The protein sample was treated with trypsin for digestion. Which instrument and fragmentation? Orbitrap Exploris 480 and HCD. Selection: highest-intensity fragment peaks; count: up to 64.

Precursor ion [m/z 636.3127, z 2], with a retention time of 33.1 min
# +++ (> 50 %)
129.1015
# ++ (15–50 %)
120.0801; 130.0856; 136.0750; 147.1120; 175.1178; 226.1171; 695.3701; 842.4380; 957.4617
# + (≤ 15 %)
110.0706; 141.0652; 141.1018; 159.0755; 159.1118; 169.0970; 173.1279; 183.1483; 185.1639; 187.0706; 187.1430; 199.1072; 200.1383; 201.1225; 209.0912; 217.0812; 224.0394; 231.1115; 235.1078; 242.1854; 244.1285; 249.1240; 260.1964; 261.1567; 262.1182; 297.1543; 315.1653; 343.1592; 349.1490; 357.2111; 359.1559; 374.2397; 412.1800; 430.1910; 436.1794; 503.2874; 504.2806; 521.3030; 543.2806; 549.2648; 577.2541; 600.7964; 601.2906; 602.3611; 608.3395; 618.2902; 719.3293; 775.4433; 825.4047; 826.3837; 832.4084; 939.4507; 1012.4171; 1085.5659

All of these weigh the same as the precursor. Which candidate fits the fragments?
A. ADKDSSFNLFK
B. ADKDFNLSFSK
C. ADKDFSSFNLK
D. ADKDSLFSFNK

Select C (ADKDFSSFNLK).

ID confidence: confident, 99%
Marked peaks: 120.0801 F immonium, 129.1015 y1-H2O, 130.0856 y1-NH3, 147.1120 y1, 159.0755 a2, 187.0706 b2, 235.1078 int(FS), 242.1854 y2-H2O, 244.1285 int(DK), 260.1964 y2, 262.1182 int(FN), 297.1543 b3-H2O, 315.1653 b3, 349.1490 int(SFN), 357.2111 y3-NH3, 359.1559 int(DKD), 374.2397 y3, 412.1800 b4-H2O, 430.1910 b4, 436.1794 int(SSFN), 504.2806 y4-NH3, 521.3030 y4, 543.2806 y9^2+, 549.2648 a5, 577.2541 b5, 600.7964 y10^2+, 608.3395 y5, 695.3701 y6, 825.4047 y7-NH3, 842.4380 y7, 939.4507 y8-H2O, 957.4617 y8, 1085.5659 y9